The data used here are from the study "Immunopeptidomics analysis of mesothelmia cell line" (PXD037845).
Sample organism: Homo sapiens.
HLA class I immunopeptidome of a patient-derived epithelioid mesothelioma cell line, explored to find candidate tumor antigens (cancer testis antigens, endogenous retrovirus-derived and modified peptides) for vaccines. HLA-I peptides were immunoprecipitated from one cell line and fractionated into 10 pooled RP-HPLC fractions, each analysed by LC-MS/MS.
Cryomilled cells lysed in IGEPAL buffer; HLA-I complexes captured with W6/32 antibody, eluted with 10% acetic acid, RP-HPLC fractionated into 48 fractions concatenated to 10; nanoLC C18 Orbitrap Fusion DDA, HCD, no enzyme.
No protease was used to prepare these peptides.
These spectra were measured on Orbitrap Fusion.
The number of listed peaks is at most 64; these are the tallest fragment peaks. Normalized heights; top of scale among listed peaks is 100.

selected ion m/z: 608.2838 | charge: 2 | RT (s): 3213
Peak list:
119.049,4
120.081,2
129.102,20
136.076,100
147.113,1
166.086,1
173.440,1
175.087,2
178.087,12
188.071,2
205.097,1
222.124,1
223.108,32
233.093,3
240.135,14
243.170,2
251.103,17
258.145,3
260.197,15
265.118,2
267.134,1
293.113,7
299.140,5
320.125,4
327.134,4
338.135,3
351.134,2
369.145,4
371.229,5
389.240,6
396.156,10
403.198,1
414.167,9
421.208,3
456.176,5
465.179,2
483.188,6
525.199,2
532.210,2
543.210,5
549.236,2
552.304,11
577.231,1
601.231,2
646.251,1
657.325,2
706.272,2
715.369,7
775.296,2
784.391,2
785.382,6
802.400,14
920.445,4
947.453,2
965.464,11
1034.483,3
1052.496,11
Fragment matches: 260.20 [y2], 389.24 [y3], 552.30 [y4], 715.37 [y5], 802.40 [y6], 965.46 [y7], 1052.50 [y8], 251.10 [b2], 414.17 [b3], 243.17 [y2-17], 371.23 [y3-18], 784.39 [y6-18], 947.45 [y7-18], 1034.48 [y8-18], 233.09 [b2-18], 396.16 [b3-18], 483.19 [b4-18], 646.25 [b5-18], 223.11 [a2], 240.14 [internal-EK-18], 258.15 [internal-EK], 265.12 [internal-YE-28], 293.11 [internal-YE], 299.14 [internal-YY-28], 320.13 [internal-SYS-18], 327.13 [internal-YY], 338.14 [internal-SYS], 403.20 [internal-YEK-18], 421.21 [internal-YEK], 456.18 [internal-YYE], 543.21 [internal-SYYE], 577.23 [internal-YSYY], 136.08 [Imm-Y]
Assignment: YSYSYYEKL (99%)
Elemental formula: C59H78N10O18
Monoisotopic mass: 1214.5496 Da
Matched intensity: 80%
Bond coverage: 7 of 8
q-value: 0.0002
Neutral mass: 1214.553 Da